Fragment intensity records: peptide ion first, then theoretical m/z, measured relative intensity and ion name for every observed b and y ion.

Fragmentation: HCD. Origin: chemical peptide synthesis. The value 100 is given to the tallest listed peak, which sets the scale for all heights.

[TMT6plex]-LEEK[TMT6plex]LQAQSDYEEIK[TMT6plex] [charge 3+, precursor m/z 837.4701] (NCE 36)
343.25 21 b1
376.28 68 y1
472.30 20 b2
479.80 24 b4²⁺
489.36 40 y2
536.34 30 b5²⁺
600.37 84 b6²⁺
601.34 16 b3
618.40 38 y3
635.89 36 b7²⁺
699.92 52 b8²⁺
743.44 17 b9²⁺
747.45 29 y4
800.95 100 b10²⁺
882.48 15 b11²⁺
910.51 60 y5
947.00 33 b12²⁺
955.54 9 y12²⁺
958.60 10 b4
1011.53 44 b13²⁺
1020.06 12 y13²⁺
1025.54 20 y6
1068.07 12 b14²⁺
1071.68 8 b5
1084.58 15 y14²⁺
1112.57 40 y7
1199.74 10 b6
1240.63 19 y8
1270.78 7 b7
1311.66 22 y9
1398.84 4 b8
1439.72 9 y10
1552.81 5 y11
1600.89 5 b10

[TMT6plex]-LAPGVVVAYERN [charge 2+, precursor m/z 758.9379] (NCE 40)
289.16 7 y2
343.25 100 b1
414.29 65 b2
511.34 2 b3
568.37 15 b4
581.27 1 y4
667.43 34 b5
751.37 9 y6
766.50 16 b6
850.44 6 y7
949.51 2 y8
1006.53 5 y9
1103.58 36 y10
1174.62 18 y11

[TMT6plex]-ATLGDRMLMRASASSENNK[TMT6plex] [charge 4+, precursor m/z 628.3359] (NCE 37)
301.21 25 b1
376.28 100 y1
402.26 12 b2
422.25 50 b6²⁺
458.92 12 b10³⁺
490.32 62 y2
515.34 12 b3
544.31 25 b8²⁺
604.36 62 y3
608.65 88 y14³⁺
609.83 12 b9²⁺
636.33 25 b16³⁺
674.34 25 b17³⁺
687.39 75 b5
712.36 12 y11²⁺
733.40 25 y4
737.38 12 y18³⁺
820.44 25 y5
834.42 50 y13²⁺
907.47 12 y6
953.99 12 b16²⁺

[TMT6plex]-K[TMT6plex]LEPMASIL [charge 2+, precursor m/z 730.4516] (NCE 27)
245.19 5 y2
332.22 1 y3
463.81 4 b4²⁺
529.33 17 b5²⁺
564.85 38 b6²⁺
587.43 3 b1
608.36 100 b7²⁺
631.35 9 y6
664.90 98 b8²⁺
700.51 2 b2
829.55 12 b3
1057.65 2 b5
1128.69 3 b6
1215.72 3 b7

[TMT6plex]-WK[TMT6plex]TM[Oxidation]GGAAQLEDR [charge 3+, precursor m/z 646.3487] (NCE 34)
175.12 100 y1
290.15 66 y2
387.26 20 b2²⁺
416.25 14 b1
419.19 4 y3
437.78 16 b3²⁺
511.30 7 b4²⁺
532.27 5 y4
539.81 2 b5²⁺
568.32 6 b6²⁺
603.84 14 b7²⁺
639.36 18 b8²⁺
660.33 5 y5
703.39 27 b9²⁺
731.37 4 y6
759.93 7 b10²⁺
761.40 6 y12²⁺
773.51 2 b2
802.41 4 y7
824.45 10 b11²⁺
881.96 12 b12²⁺
916.45 12 y9

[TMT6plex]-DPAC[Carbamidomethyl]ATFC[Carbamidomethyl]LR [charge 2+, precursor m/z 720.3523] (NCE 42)
175.12 51 y1
288.20 10 y2
345.20 100 b1
442.25 9 b2
448.23 5 y3
513.29 20 b3
595.30 7 y4
673.32 17 b4
696.35 5 y5
744.35 14 b5
767.39 6 y6
845.40 13 b6
927.42 6 y7
992.47 3 b7
998.45 5 y8
1095.51 58 y9

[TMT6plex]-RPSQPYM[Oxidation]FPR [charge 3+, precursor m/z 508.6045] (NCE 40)
175.12 76 y1
193.64 16 b1²⁺
210.12 2 y3²⁺
242.17 14 b2²⁺
272.17 37 y2
285.68 22 b3²⁺
349.71 72 b4²⁺
386.27 14 b1
398.24 53 b5²⁺
413.70 2 y6²⁺
419.24 33 y3
479.77 100 b6²⁺
566.28 8 y4
570.36 33 b3
675.35 2 b9²⁺
698.41 23 b4
729.34 7 y5
826.39 10 y6
958.53 8 b6

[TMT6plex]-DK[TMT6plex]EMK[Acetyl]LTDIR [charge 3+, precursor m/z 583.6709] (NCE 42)
175.12 27 y1
288.20 100 y2
345.20 7 b1
351.73 2 b2²⁺
416.25 9 b3²⁺
481.77 6 b4²⁺
504.28 1 y4
566.83 21 b5²⁺
617.36 1 y5
623.37 5 b6²⁺
673.89 2 b7²⁺
702.91 2 y9²⁺
731.40 13 b8²⁺
787.47 2 y6
831.50 2 b3
918.51 2 y7
962.54 2 b4
1047.55 1 y8

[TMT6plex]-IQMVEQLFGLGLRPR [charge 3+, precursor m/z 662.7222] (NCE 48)
175.12 20 y1
271.18 2 y4²⁺
272.17 30 y2
299.69 4 y5²⁺
343.25 43 b1
356.23 3 y6²⁺
384.75 4 y7²⁺
428.27 2 y3
458.28 8 y8²⁺
471.31 100 b2
514.82 1 y9²⁺
541.36 1 y4
578.85 1 y10²⁺
598.38 5 y5
602.35 80 b3
701.42 33 b4
711.46 2 y6
768.48 8 y7
830.46 26 b5
915.55 6 y8
958.52 10 b6
1028.64 1 y9
1071.61 1 b7
1156.69 1 y10

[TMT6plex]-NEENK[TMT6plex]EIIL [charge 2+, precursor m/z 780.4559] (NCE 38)
245.19 1 y2
344.21 9 b1
473.26 10 b2
537.30 11 b5²⁺
601.82 100 b6²⁺
658.37 63 b7²⁺
714.91 33 b8²⁺
716.34 5 b4
844.57 3 y5
958.61 4 y6
1073.60 1 b5
1087.66 4 y7
1202.64 2 b6
1216.70 3 y8

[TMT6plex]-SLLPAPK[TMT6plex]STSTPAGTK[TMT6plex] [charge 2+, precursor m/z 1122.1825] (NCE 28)
317.20 13 b1
376.28 15 y1
430.29 49 b2
477.32 5 y2
534.34 11 y3
543.37 100 b3
605.38 1 y4
640.42 6 b4
677.43 1 b9²⁺
702.43 42 y5
711.46 30 b5
720.94 2 b10²⁺
766.96 47 y11²⁺
771.47 5 b11²⁺
802.47 2 y12²⁺
803.48 8 y6
851.00 84 y13²⁺
855.51 4 b13²⁺
884.02 2 b14²⁺
890.51 7 y7
907.54 18 y14²⁺
934.55 4 b15²⁺
964.09 8 y15²⁺
991.56 6 y8
1078.59 13 y9
1165.77 8 b7
1252.80 3 b8
1353.85 3 b9
1440.88 3 b10
1532.90 32 y11
1541.93 10 b11
1603.94 5 y12
1700.99 51 y13
1710.02 3 b13
1767.04 1 b14
1814.08 5 y14
1868.09 2 b15
1927.16 1 y15

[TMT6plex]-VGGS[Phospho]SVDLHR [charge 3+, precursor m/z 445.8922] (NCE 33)
156.59 7 y2²⁺
175.12 25 y1
213.13 16 y3²⁺
270.65 20 y4²⁺
312.18 33 y2
320.18 4 y5²⁺
329.24 8 b1
386.26 10 b2
425.26 42 y3
443.28 12 b3
540.29 100 y4
639.36 8 y5

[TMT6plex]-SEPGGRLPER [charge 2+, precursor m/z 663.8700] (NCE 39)
175.12 100 y1
317.20 16 b1
401.21 20 y3
407.22 22 b6²⁺
441.25 50 y8²⁺
446.24 75 b2
463.77 6 b7²⁺
514.30 11 y4
576.81 47 b9²⁺
813.44 5 b6
881.50 37 y8
1152.62 32 b9

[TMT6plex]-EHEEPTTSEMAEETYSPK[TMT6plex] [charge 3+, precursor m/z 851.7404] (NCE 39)
237.17 3 y2²⁺
313.16 4 b3²⁺
359.21 7 b1
376.28 28 y1
377.68 14 b4²⁺
426.21 15 b5²⁺
473.33 100 y2
476.73 10 b6²⁺
496.27 13 b2
527.26 9 b7²⁺
560.36 36 y3
570.77 4 b8²⁺
625.31 19 b3
635.29 29 b9²⁺
700.81 11 b10²⁺
723.42 19 y4
736.33 6 b11²⁺
754.36 66 b4
800.85 3 b12²⁺
824.47 14 y5
851.41 4 b5
952.46 5 b6
953.51 8 y6
1053.51 4 b7
1082.56 6 y7
1140.54 2 b8
1153.59 3 y8
1269.58 8 b9
1400.62 2 b10
1471.66 2 b11